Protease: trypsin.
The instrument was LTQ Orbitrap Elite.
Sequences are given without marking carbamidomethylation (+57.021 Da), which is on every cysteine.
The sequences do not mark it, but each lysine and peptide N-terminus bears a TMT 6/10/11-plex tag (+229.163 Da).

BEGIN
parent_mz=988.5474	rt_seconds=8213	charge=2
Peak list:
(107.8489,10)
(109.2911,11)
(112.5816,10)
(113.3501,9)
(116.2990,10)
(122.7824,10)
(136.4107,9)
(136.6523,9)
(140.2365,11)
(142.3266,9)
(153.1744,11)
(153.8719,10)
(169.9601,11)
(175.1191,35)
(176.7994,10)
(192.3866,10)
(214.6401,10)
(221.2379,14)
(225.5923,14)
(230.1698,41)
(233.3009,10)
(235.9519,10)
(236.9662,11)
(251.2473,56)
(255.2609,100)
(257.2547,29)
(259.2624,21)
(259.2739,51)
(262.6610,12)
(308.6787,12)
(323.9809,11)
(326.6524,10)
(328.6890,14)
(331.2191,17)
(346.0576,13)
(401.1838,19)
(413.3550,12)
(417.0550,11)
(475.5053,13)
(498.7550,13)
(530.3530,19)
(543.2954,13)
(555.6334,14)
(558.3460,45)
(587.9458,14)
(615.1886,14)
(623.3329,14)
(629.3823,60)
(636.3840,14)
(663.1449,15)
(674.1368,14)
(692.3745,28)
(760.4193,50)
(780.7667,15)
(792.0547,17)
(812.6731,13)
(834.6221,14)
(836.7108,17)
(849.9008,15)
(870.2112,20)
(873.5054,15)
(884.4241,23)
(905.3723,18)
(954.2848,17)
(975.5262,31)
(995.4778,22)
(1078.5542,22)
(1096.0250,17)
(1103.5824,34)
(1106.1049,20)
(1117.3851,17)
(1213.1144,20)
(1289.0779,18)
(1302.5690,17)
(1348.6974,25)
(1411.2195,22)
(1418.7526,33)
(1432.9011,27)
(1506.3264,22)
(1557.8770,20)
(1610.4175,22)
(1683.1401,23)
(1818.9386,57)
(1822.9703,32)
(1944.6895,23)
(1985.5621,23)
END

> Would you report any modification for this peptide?
No, none to report.

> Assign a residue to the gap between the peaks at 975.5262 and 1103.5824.
The two peaks differ by 128.0562; this matches glutamine (Q), residue mass 128.0586.

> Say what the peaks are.
175.1191 y1, 692.3745 y6, 975.5262 y9, 1103.5824 y10, 1418.7526 y13, 331.2191 b1, 558.3460 b3, 629.3823 b4, 760.4193 b5, 873.5054 b6, 543.2954 y10-H2O^2+, 530.3530 a3, 230.1698 whole tag

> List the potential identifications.
- TNLAMLQPSVPGYTVR (confidence 99%)